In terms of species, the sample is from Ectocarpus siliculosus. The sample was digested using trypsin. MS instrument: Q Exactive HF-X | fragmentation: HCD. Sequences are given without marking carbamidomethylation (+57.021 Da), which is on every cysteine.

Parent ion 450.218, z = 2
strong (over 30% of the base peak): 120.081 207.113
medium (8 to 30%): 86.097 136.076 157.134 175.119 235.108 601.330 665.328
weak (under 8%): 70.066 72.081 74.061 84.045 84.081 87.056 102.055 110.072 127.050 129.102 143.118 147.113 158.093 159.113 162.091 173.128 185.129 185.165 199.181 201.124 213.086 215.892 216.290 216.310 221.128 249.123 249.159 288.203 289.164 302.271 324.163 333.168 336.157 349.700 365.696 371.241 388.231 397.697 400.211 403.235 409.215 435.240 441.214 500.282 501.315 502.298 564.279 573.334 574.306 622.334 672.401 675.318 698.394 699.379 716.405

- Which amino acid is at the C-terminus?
  Arginine [R].

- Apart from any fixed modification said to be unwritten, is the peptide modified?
  Yes. The peptide carries the following: oxidation on M5.

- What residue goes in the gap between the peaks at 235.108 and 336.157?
  Here the gap is 101.049, a match for threonine (T) with its residue mass of 101.048.

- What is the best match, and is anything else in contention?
  #1 SFTEM[+15.9949]LR (confident, 98%)

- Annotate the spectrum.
  y1 175.119, y2 288.203, y3 435.240, y4 564.279, y5 665.328, y5++ 333.168, b2 235.108, b3 336.157, y1-NH3 158.093, y3-CH4SO 371.241, y4-CH4SO 500.282, y5-CH4SO 601.330, y5-H2O++ 324.163, y6-H2O++ 397.697, a2 207.113, parent-H2O++ 441.214, int(FT-CO) 221.128, int(FT) 249.123, immonium T 74.061, immonium E-H2O 84.045, immonium L/I 86.097, immonium E 102.055, immonium F 120.081